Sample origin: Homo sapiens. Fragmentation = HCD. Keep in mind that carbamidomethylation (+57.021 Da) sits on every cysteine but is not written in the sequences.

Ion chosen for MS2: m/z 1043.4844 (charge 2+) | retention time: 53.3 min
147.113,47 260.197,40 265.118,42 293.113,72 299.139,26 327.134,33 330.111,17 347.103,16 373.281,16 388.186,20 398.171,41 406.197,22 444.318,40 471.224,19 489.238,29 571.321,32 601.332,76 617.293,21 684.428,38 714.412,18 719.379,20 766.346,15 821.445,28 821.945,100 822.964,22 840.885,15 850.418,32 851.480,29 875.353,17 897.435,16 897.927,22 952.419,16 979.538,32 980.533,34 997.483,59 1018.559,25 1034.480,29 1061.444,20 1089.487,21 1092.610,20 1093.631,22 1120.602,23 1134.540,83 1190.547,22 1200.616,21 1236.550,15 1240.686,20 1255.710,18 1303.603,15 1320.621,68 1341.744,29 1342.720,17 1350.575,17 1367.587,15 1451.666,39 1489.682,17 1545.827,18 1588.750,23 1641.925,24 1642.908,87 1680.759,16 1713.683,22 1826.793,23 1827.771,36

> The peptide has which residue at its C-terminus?
K, lysine.

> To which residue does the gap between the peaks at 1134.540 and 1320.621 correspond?
The gap equals 186.081 and corresponds to tryptophan (W), which has a residue mass of 186.079.

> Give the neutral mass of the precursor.
2084.954 Da, found by subtracting 1.00728 from the m/z and multiplying the difference by 2.

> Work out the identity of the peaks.
y1 +K = 147.113, y2 +I = 260.197, y3 +L = 373.281, y4 +A = 444.318, y6 +CD = 719.379, y7 +M = 850.418, y8 +F = 997.483, y9 +H = 1134.540, y10 +W = 1320.621, y11 +M = 1451.666, y13 +TQ = 1680.759, y13 2+ = 840.885, y14 2+ +L = 897.435, b2 +EY = 293.113, b3 +L = 406.197, b6 +TQM = 766.346, b7 +W = 952.419, b8 +H = 1089.487, b9 +F = 1236.550, b10 +M = 1367.587, b13 +CDA = 1713.683, b14 +L = 1826.793, y10-NH3 = 1303.603, b3-H2O = 388.186, b4-H2O = 489.238, b5-H2O = 617.293, b10-NH3 = 1350.575, a2 = 265.118, p-H2O 2+ = 1034.480, int. CDA = 347.103

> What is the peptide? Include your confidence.
EYLTQMWHFMCDALIK
Assignment confidence: 0.99